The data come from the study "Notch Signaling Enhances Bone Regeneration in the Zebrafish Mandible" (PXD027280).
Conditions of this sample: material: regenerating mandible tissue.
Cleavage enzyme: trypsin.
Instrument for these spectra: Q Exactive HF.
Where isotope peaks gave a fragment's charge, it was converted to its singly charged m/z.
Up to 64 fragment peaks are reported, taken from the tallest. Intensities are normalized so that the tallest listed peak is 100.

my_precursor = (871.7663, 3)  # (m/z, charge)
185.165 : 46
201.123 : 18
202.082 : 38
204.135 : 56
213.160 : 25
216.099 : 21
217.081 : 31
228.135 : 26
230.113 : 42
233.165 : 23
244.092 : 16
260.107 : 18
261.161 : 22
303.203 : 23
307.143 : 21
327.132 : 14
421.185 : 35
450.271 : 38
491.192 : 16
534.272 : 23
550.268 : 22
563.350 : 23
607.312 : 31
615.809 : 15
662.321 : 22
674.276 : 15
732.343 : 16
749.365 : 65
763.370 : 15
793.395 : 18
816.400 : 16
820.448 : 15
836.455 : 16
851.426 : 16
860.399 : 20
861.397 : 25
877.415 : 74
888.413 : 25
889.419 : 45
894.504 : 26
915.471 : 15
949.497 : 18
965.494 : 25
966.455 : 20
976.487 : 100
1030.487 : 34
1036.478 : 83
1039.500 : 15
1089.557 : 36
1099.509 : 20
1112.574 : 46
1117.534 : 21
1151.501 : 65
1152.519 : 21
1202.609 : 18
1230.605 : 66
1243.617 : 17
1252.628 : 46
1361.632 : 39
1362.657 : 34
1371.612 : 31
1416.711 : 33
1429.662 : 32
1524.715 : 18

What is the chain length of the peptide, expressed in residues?
Residue count: 22.

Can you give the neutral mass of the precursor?
First m/z − 1.00728, then × 3: 2612.277 Da.

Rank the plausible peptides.
LREC[+57.0215]SGLVDSLMYIVQSQINC[+57.0215]K (prob. 0.99)

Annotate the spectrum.
307.14 y2 +C[+57.0215]K | 421.19 y3 +N | 534.27 y4 +I | 662.32 y5 +Q | 749.37 y6 +S | 877.42 y7 +Q | 976.49 y8 +V | 1089.56 y9 +I | 1252.63 y10 +Y | 816.40 b7 | 915.47 b8 +V | 1030.49 b9 +D | 1117.53 b10 +S | 1230.61 b11 +L | 615.81 b11^2 | 1361.63 b12 +M | 1524.72 b13 +Y | 732.34 y6-NH3 | 860.40 y7-NH3 | 1099.51 b10-H2O | 550.27 b10-H2O^2 | 1202.61 a11

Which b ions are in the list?
b7, b8, b9, b10, b11, b12 and b13.